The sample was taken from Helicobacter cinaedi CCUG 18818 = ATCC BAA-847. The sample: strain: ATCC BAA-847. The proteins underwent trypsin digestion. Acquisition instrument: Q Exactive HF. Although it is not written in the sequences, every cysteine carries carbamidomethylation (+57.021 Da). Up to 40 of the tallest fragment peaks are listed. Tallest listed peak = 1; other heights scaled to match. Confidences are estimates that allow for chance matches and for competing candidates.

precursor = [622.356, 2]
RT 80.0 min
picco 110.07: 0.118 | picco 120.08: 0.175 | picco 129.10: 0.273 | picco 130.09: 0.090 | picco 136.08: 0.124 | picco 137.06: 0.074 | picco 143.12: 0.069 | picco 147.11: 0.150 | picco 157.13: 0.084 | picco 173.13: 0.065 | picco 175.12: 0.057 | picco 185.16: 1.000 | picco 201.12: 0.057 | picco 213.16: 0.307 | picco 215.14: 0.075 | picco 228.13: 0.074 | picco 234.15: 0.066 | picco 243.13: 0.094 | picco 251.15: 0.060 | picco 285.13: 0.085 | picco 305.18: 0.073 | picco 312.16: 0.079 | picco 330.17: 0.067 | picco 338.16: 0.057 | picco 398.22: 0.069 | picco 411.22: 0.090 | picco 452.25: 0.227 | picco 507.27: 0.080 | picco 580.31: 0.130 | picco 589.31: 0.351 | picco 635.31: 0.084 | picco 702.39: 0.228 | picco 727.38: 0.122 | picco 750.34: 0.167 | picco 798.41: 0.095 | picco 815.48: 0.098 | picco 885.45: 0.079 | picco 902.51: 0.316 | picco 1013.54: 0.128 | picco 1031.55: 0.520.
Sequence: VIESIIHFASK
Confidence: 99%
Chemical formula: C58H94N14O16; Share of listed intensity explained: 80%; Backbone bonds with an ion: 9 of 10; Protein: DNA ligase (ligA, A0AAI8MMB1); Neutral mass: 1242.697 Da
Fragment ions:
y1 +K	147.11
y2 +S	234.15
y3 +A	305.18
y4 +F	452.25
y5 +H	589.31
y6 +I	702.39
y7 +I	815.48
y8 +S	902.51
y9 +E	1031.55
b2 +VI	213.16
y1-18	129.10
y1-17	130.09
y9-18	1013.54
y9-18^2	507.27
b4-18	411.22
a2	185.16
internal-SI-28	173.13
internal-SI	201.12
internal-IE-28	215.14
internal-IE	243.13
internal-IH	251.15
internal-HF	285.13
internal-IES-18	312.16
internal-IES	330.17
internal-IHF	398.22
imm(H)	110.07
imm(F)	120.08